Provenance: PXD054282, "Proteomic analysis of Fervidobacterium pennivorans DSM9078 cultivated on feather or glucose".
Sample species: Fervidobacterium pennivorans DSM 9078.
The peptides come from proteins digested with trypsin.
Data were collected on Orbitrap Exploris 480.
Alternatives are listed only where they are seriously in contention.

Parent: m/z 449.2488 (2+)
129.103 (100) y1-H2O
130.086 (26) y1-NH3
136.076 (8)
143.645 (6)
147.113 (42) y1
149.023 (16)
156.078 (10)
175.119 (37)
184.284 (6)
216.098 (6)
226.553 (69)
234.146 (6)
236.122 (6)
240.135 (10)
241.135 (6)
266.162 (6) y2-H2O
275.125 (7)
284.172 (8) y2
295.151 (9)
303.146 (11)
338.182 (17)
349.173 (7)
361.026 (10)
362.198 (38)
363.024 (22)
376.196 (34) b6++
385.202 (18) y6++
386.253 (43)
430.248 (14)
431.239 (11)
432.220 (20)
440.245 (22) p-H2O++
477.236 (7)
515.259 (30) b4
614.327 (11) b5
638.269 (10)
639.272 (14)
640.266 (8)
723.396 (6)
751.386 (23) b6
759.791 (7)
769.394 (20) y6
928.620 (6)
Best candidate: KRDDVHK
Confidence in the match: fairly high
Formula: C37H64N14O12 | Monoisotopic mass: 896.4828 Da | Explained intensity: 43% | Bonds covered: 4 of 6 | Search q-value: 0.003 | Protein match: Small ribosomal subunit protein uS7 (rpsG, H9UDA1) | Location: 136-142 | Order taken from the database: R2-D4